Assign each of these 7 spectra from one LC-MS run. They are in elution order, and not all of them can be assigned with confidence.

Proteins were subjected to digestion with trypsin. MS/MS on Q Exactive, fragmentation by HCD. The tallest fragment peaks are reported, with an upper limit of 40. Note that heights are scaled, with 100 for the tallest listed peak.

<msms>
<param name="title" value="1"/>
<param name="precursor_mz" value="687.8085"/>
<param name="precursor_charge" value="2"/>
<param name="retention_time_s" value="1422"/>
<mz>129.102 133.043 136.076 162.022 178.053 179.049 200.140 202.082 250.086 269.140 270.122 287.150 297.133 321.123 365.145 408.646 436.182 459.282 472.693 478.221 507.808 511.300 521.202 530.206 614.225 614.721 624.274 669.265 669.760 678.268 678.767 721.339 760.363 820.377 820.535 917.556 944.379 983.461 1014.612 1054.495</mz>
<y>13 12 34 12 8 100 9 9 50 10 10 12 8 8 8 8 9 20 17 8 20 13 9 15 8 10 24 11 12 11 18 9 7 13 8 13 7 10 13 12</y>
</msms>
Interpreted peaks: 179.049 y1 +C(cam) | 250.086 y2 +A | 321.123 y3 +A | 624.274 b7 | 983.461 b10 +PVY | 1054.495 b11 +A | 133.043 imm. C(cam) | 136.076 imm. Y
Putative peptide: VSAGGHDPVYAAAC(cam) (0.90)
Theoretical neutral mass: 1373.6034 Da
Backbone bonds with an ion: 5 of 13
Stretches of unproven order: V1-D7, P8-Y10

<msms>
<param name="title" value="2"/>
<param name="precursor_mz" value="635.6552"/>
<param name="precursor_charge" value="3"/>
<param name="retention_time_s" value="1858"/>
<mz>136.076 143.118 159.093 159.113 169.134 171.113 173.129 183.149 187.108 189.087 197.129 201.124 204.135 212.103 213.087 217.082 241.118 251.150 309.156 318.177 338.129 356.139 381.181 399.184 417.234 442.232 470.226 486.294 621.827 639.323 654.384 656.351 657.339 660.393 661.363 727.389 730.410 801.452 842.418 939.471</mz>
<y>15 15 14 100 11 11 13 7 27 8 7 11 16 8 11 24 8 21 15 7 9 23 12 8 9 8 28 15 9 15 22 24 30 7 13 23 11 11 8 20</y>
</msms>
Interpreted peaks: 656.351 y5 | 727.389 y6 +A | 842.418 y7 +D | 939.471 y8 +P | 251.150 b2 +LH | 657.339 b6 | 639.323 b6-H2O | 309.156 int. PPN | 381.181 int. PDAP | 159.093 imm. W
Putative peptide: LHFSTAPPNPDAPWTPR picked at isotope +1 (0.90)
Theoretical neutral mass: 1902.9377 Da
Backbone bonds with an ion: 6 of 16
Stretches of unproven order: L1-H2, F3-A6, P7-N9, P13-R17

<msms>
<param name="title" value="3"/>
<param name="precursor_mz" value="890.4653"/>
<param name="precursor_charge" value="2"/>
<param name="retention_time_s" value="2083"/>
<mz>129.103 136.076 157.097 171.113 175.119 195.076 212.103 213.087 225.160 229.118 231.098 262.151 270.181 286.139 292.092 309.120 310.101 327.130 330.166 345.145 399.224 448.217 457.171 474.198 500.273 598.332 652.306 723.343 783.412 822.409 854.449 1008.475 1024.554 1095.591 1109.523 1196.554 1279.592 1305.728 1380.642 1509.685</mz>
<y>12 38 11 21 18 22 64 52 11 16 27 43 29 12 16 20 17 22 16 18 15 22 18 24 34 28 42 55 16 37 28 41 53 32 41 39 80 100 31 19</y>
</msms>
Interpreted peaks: 175.119 y1 +R | 598.332 y5 | 783.412 y7 +AN | 854.449 y8 +A | 1024.554 y10 +GL | 1095.591 y11 +A | 1305.728 y13 +PL | 212.103 b2 +NP | 327.130 b3 +D | 474.198 b4 +F | 195.076 b2-NH3 | 309.120 b3-H2O | 310.101 b3-NH3 | 457.171 b4-NH3
Putative peptide: NPDFPLAGLAANPQTPR picked at isotope +1 (0.99)
Theoretical neutral mass: 1777.9111 Da
Backbone bonds with an ion: 9 of 16
Stretches of unproven order: N1-P2, P5-L6, G8-L9, A11-N12, P13-P16

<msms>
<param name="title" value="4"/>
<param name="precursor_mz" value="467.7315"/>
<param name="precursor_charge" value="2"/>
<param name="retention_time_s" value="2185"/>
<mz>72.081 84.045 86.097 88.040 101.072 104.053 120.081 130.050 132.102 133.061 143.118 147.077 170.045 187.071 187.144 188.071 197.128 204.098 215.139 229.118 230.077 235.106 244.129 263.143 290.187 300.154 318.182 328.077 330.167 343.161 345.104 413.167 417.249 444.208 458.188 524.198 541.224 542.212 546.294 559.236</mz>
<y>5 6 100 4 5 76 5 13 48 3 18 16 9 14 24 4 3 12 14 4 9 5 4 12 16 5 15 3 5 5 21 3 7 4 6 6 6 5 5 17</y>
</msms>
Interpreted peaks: 132.102 y1 +L | 263.143 y2 +M | 230.077 b2 +(cam)-GD | 343.161 b3 +L | 444.208 b4 +T | 187.144 int. LT-CO | 197.128 int. LT-H2O | 215.139 int. LT | 229.118 int. DL | 330.167 int. DLT | 86.097 imm. L/I | 88.040 imm. D | 104.053 imm. M
Putative peptide: (cam)-GDLTLDML (0.55) / GD(cam)LTLDML (0.10) / something else (0.35)

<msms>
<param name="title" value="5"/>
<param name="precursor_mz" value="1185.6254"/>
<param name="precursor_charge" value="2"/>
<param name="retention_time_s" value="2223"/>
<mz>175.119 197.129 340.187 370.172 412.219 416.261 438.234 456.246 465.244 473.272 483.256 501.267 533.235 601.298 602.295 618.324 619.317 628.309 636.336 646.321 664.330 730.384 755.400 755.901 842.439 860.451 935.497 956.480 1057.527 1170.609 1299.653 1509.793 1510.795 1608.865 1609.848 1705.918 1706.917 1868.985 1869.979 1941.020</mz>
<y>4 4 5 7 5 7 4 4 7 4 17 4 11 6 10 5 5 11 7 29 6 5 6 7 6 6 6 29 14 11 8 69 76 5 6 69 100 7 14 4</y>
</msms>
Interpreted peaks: 175.119 y1 +R | 416.261 y4 +AVA | 730.384 y7 +NAE | 956.480 y9 +PE | 1057.527 y10 +T | 1170.609 y11 +L | 1299.653 y12 +E | 1509.793 y14 +PL | 755.400 y14^2 | 1608.865 y15 +V | 1705.918 y16 +P | 1868.985 y17 +Y | 501.267 b6 | 664.330 b7 +Y | 860.451 b9 +PV | 412.219 b5-H2O | 483.256 b6-H2O | 646.321 b7-H2O | 842.439 b9-H2O | 473.272 a6 | 636.336 a7 | 197.129 int. PV | 340.187 int. PLE | 755.901 y14^2 iso1 | 1510.795 y14 iso1 | 1706.917 y16 iso1 | 1869.979 y17 iso1
Putative peptide: LGTGTAYPVPLELTPENAEAVAR picked at isotope +1 (0.99)
Theoretical neutral mass: 2368.2274 Da
Backbone bonds with an ion: 11 of 22
Stretches of unproven order: L1-A6, P10-L11, P15-E16, N17-E19, A20-A22

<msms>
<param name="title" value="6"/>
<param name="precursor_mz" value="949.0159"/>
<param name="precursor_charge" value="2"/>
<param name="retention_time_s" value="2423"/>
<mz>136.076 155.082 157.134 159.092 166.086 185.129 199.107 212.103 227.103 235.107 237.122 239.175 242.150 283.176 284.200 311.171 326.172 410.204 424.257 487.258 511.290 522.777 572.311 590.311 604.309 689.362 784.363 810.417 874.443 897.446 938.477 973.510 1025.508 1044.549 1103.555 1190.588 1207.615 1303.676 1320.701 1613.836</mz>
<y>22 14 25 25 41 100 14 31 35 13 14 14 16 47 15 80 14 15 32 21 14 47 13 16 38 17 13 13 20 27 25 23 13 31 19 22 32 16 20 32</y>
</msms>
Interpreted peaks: 166.086 y1 +F | 237.122 y2 +A | 1103.555 y10 | 1190.588 y11 +S | 1303.676 y12 +I | 1613.836 y16 | 185.129 b2 +LA | 284.200 b3 +V | 157.134 a2 | 212.103 int. PGG | 242.150 int. LGA | 311.171 int. VPGG | 424.257 int. PGGVI | 511.290 int. PGGVIS | 136.076 imm. Y
Putative peptide: LAVPGGVISPEHVAYLGAF (0.90)
Theoretical neutral mass: 1896.0145 Da
Backbone bonds with an ion: 7 of 18
Stretches of unproven order: L1-A2, P4-V7, P10-G17

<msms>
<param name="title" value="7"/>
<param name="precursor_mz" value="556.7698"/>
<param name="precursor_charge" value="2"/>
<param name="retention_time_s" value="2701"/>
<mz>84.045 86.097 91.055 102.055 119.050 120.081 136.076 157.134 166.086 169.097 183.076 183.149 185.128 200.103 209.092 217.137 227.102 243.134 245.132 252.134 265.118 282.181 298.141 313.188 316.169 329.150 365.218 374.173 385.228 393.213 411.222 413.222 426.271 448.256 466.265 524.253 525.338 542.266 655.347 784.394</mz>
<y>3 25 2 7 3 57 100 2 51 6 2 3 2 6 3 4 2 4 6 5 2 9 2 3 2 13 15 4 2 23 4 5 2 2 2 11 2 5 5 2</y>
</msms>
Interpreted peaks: 166.086 y1 +F | 329.150 y2 +Y | 227.102 b2 +EP | 298.141 b3 +A | 411.222 b4 +L | 542.266 b5 +M | 655.347 b6 +L | 784.394 b7 +E | 209.092 b2-H2O | 393.213 b4-H2O | 524.253 b5-H2O | 102.055 a1 | 157.134 int. AL-CO | 169.097 int. PA | 185.128 int. AL | 217.137 int. LM-CO | 243.134 int. LE | 245.132 int. LM | 282.181 int. PAL | 316.169 int. ALM | 374.173 int. MLE | 413.222 int. PALM | 84.045 imm. E-H2O | 86.097 imm. L/I | 120.081 imm. F | 136.076 imm. Y
Putative peptide: EPALMLEYF (0.99)
Theoretical neutral mass: 1111.5260 Da
Backbone bonds with an ion: 7 of 8
Stretches of unproven order: E1-P2